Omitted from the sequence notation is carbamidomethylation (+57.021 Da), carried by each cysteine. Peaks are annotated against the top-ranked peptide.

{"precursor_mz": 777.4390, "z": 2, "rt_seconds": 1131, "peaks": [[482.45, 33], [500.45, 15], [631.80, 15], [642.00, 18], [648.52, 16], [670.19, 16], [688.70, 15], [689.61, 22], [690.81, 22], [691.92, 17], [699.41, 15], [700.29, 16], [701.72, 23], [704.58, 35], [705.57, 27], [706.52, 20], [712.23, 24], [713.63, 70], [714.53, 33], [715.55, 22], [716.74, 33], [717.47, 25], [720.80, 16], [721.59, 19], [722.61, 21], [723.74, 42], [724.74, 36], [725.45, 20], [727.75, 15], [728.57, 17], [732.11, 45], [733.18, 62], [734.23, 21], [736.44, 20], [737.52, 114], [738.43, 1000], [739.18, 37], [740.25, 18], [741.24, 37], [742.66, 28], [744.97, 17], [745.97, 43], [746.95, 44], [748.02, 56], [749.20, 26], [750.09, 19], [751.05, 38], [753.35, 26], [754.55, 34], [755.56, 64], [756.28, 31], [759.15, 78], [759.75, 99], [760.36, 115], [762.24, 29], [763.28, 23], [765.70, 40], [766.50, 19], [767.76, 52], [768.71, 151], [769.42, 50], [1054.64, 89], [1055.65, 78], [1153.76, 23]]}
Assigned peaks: no ion series assigned
Top candidate: unidentified
Neutral mass: 1552.863 Da

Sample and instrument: The sample comes from Staphylococcus aureus. Sample details: genotype: wild type; treatment: albumin bait; extract: albumin pull-down. The sample was digested using trypsin. The fragmentation method was CID, and the measurements were made on LTQ Orbitrap Elite. Fragments were measured at unit resolution, so match them within 0.5 m/z.